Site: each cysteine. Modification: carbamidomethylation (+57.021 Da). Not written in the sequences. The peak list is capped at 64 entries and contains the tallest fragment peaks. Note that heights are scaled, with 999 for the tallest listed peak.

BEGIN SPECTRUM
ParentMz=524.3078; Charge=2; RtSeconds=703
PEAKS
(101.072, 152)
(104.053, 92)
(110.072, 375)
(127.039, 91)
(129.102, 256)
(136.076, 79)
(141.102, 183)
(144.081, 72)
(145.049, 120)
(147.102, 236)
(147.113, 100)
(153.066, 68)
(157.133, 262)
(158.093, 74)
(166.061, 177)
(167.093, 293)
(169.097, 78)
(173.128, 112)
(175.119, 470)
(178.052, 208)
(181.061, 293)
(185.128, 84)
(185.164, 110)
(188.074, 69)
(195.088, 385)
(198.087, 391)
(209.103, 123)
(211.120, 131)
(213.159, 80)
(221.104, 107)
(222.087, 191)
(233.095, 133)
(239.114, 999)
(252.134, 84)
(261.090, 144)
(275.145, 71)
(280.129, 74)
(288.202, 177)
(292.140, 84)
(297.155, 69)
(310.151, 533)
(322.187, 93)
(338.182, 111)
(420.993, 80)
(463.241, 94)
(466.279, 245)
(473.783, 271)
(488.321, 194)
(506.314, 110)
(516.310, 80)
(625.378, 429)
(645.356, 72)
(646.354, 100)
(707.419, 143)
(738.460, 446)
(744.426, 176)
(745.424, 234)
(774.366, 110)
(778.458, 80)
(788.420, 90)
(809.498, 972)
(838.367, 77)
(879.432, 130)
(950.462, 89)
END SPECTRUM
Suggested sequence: THALHSLLR
How sure: 0.99
Molecular formula: C46H78N16O12 | Calculated monoisotopic mass: 1046.5985 Da | Error: +2.4 ppm | Backbone bonds with an ion: 7 of 8 | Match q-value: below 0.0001
What each peak is:
110.072: imm. H
157.133: internal-AL-CO
158.093: y1-NH3
175.119: y1
185.128: internal-AL
209.103: internal-HA
211.120: a2
221.104: b2-H2O
239.114: b2
288.202: y2
292.140: b3-H2O
310.151: b3
322.187: internal-HAL
338.182: internal-LHS
473.783: y8^2
488.321: y4
625.378: y5
738.460: y6
809.498: y7

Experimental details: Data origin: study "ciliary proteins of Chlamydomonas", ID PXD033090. The sample is from Chlamydomonas reinhardtii. Conditions of this sample: strain: 21gr (CC-1690, mt+); genotype: wild type; material: cilia. Peptides were produced with trypsin as the protease. Instrument used: Q Exactive HF. Fragmentation used: HCD.